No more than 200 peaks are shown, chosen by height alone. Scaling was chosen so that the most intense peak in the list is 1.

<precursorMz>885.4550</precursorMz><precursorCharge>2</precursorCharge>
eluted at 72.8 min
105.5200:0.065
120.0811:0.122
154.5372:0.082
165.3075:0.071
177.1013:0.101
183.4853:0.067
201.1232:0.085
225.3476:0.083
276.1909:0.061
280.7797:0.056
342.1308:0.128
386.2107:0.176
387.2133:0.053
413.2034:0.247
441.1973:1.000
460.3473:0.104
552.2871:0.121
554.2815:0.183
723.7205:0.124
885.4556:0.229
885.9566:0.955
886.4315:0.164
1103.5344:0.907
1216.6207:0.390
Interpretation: (pyro)-QTEVLLSQQEHFLSK
Estimated confidence: 90%
Modifications: cyclisation to pyroglutamate on the N-terminus
Chemical formula: C79H124N20O26
Explained intensity: 61%
From protein: Spectrin beta chain (beta-Spec, Q00963)
Protein positions: 1180-1194
Protein's organism: Drosophila melanogaster
Precursor neutral mass: 1768.895 Da
Residues the ladder does not order: Q1-E3, S7-K15
Fragment ions: 1103.5344 -> y9+ | 552.2871 -> y9++ | 1216.6207 -> y10+ | 342.1308 -> b3+ | 441.1973 -> b4+ | 554.2815 -> b5+ | 413.2034 -> a4+ | 885.4556 -> prec++ | 201.1232 -> internal-LS | 120.0811 -> immonium F

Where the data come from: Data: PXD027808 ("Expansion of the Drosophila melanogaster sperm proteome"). The material is from Drosophila melanogaster. Recorded for this sample: strain: w1118; material: sperm from seminal vesicles; time: 7 days old; medium: cornmeal medium. Peptides were generated by digestion with trypsin. MS/MS acquired on Q Exactive.